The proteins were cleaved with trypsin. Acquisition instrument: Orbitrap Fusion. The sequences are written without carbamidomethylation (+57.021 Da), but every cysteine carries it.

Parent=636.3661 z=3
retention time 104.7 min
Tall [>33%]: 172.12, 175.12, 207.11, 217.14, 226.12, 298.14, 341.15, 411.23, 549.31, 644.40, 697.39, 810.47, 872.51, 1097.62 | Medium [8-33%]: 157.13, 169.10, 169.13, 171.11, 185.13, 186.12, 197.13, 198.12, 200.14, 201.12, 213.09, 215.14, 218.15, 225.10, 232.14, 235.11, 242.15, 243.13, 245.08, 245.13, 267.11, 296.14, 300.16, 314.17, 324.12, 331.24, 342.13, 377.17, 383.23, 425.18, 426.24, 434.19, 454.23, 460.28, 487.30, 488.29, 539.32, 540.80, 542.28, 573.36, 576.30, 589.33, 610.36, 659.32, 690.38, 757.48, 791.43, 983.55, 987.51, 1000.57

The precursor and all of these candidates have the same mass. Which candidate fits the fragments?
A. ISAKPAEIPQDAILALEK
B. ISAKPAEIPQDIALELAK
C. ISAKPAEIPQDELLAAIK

It's B: ISAKPAEIPQDIALELAK. The counts of b and y ions that match are 10 for A, 13 for B and 9 for C.

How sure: almost certain
Fragment annotation:
y2+ +AK 218.15
y3+ +L 331.24
y4+ +E 460.28
y5+ +L 573.36
y6+ +A 644.40
y7+ +I 757.48
y8+ +D 872.51
y9+ +Q 1000.57
y10+ +P 1097.62
y10++ 549.31
b2+ +IS 201.12
b7+ 697.39
b8+ +I 810.47
y2-H2O+ 200.14
y9-NH3+ 983.55
y10-NH3++ 540.80
b4-NH3+ 383.23
internal PAE 298.14
internal DIA 300.16
internal AEI 314.17
internal PQD 341.15
internal PAEI 411.23
internal KPAE 426.24
internal IPQD 454.23
Probable second peptide in the scan: GLAYMEPDELTTTALER, charge 3, m/z 637.31; its peaks: b2+ 171.11, y1+ 175.12, b3+ 242.15, y4+ 488.29, y5+ 589.33, y6+ 690.38, y7+ 791.43